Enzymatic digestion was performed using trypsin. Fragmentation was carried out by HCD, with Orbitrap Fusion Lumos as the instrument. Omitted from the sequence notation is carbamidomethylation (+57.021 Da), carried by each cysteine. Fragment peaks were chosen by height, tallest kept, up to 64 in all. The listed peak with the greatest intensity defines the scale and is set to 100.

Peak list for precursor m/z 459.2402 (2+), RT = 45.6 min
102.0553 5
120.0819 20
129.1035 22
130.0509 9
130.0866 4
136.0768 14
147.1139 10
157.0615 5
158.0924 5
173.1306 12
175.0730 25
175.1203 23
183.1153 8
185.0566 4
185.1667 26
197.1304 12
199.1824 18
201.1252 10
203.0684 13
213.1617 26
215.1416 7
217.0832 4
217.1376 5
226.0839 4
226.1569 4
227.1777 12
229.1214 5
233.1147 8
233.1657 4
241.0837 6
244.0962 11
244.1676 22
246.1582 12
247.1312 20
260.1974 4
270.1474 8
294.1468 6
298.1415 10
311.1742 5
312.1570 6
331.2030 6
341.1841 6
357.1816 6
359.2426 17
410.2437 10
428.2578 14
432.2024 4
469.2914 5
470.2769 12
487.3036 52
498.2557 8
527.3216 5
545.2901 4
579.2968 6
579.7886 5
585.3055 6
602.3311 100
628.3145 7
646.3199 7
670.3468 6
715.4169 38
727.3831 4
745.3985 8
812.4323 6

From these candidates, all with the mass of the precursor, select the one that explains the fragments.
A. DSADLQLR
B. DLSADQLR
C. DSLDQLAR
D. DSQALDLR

C, which is DSLDQLAR. The counts of b and y ions that match are 3 for A, 3 for B, 7 for C and 3 for D.

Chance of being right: 99%
Assigned peaks: 602.3311 -> y5, 487.3036 -> y4, 715.4169 -> y6, 175.0730 -> a2, 175.1203 -> y1, 359.2426 -> y3, 203.0684 -> b2, 246.1582 -> y2, 173.1306 -> internal SL-CO, 470.2769 -> y4-NH3, 244.0962 -> internal DQ, 298.1415 -> b3-H2O, 201.1252 -> internal SL, 183.1153 -> internal SL-H2O, 357.1816 -> internal LDQ, 585.3055 -> y5-NH3, 469.2914 -> y4-H2O, 158.0924 -> y1-NH3, 229.1214 -> internal LD, 185.0566 -> b2-H2O